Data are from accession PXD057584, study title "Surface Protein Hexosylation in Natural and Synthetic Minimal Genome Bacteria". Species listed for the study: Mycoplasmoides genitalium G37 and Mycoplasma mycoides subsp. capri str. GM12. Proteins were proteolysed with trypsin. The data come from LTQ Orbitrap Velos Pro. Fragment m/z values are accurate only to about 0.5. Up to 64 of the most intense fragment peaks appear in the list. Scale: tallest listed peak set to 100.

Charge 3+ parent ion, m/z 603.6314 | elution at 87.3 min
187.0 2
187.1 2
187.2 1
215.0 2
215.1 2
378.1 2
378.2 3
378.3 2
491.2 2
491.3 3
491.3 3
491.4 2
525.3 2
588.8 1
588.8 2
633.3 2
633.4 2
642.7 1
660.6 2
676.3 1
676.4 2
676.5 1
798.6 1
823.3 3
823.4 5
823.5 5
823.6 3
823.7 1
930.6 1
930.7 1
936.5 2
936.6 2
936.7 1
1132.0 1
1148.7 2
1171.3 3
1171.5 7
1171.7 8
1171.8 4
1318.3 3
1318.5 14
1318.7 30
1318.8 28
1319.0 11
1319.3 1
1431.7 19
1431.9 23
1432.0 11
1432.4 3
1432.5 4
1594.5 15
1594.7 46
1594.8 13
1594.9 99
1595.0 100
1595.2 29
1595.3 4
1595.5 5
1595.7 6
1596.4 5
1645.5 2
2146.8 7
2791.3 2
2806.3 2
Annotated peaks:
ion	m/z
b3	378.2
b4	491.3
y6	633.4
a10	1148.7
y11	1171.7
y12	1318.7
y13	1431.9
y14	1595.0
Suggested sequence: DVYIFAC[Carbamidomethyl]HGLFNGPAK
Reliability: good
Lower-ranked matches: none close
Modified residues: carbamidomethylation on C7
Molecular formula: C84H121N21O22S
Error: +0.4 ppm
Intensity explained: 30%
From protein: ribose-phosphate diphosphokinase (prs, A0AAE2EI75)
Location: 252-267
Precursor neutral mass: 1807.872 Da
Residues the ladder does not order: D1-V2, A6-L10, F11-K16